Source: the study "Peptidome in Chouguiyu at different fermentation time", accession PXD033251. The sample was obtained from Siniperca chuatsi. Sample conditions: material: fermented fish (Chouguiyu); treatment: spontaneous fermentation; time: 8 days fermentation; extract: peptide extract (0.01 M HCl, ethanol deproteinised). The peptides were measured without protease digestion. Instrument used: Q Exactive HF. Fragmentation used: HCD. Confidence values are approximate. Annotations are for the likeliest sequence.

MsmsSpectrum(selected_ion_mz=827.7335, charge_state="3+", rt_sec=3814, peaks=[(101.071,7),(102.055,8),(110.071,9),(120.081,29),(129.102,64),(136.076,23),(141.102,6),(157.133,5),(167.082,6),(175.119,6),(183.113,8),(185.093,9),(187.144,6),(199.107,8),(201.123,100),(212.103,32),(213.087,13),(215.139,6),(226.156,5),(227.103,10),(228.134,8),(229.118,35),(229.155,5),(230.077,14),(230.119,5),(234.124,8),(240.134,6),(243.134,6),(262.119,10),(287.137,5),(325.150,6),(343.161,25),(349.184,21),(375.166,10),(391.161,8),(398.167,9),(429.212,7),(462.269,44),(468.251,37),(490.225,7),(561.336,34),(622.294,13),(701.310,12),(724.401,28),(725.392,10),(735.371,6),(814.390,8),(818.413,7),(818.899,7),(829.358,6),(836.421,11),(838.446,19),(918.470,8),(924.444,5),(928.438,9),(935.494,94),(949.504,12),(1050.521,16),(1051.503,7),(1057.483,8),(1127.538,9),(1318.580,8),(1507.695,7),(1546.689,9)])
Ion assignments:
- y1 +R, 175.119
- y3 +SS, 349.184
- y4 +L, 462.269
- y5 +V, 561.336
- y6 +Y, 724.401
- y7 +N, 838.446
- y8 +P, 935.494
- y8(2+), 468.251
- y9 +D, 1050.521
- y14, 1507.695
- y15(2+) +K, 818.413
- b2 +DL, 229.118
- b3 +N, 343.161
- b4 +F, 490.225
- b12, 1318.580
- b14 +LD, 1546.689
- y8-NH3, 918.470
- b3-H2O, 325.150
- a2, 201.123
- int(DP-CO), 185.093
- int(PN), 212.103
- int(DP), 213.087
- int(LN), 228.134
- int(GGD), 230.077
- int(NF-CO), 234.124
- int(NF), 262.119
- int(PNY), 375.166
- int(NFE), 391.161
- imm(E), 102.055
- imm(F), 120.081
- imm(Y), 136.076
Suggested sequence: DLNFENLKGGDDLDPNYVLSSR
Posterior probability: 99%
Other contenders: none in contention
Mods: none; Theoretical neutral mass: 2480.1819 Da; Share of listed intensity explained: 69%; Bond coverage: 14 of 21; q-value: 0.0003; Protein: creatine kinase (C7ASM1); Protein positions: 109-130